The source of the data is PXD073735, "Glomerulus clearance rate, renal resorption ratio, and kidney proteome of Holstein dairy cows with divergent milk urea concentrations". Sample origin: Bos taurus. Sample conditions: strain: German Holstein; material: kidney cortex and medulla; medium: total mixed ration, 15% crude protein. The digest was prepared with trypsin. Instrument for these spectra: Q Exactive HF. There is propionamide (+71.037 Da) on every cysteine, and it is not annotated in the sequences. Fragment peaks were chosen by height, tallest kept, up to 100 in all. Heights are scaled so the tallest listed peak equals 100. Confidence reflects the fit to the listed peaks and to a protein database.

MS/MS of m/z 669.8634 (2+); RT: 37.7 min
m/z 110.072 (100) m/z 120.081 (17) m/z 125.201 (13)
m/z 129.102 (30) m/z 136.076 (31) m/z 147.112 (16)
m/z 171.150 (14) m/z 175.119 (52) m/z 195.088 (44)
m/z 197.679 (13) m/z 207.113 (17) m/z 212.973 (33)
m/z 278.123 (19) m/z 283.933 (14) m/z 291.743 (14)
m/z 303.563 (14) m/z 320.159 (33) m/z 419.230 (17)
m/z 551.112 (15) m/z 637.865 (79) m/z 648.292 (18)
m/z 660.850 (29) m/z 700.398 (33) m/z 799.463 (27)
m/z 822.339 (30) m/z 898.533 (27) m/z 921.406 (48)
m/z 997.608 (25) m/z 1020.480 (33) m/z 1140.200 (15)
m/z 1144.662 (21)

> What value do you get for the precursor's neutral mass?
From (m/z − 1.00728) × 2 we get 1337.712 Da.

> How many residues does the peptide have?
The peptide is 12 residues long.

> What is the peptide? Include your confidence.
HGM[Oxidation]VVVSPVLER
Reliability: 99%

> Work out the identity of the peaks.
* 110.07 = Imm-H
* 175.12 = y1
* 195.09 = b2
* 278.12 = b3-CH4SO
* 637.87 = precursor-CH4SO^2
* 660.85 = precursor-H2O^2
* 700.40 = y6
* 799.46 = y7
* 898.53 = y8
* 997.61 = y9
Probably mixed in: YGVVVCEADTGR (2+, m/z 670.32): b3 320.16, b4 419.23, y6 648.29, y7 822.34, y8 921.41, y9 1020.48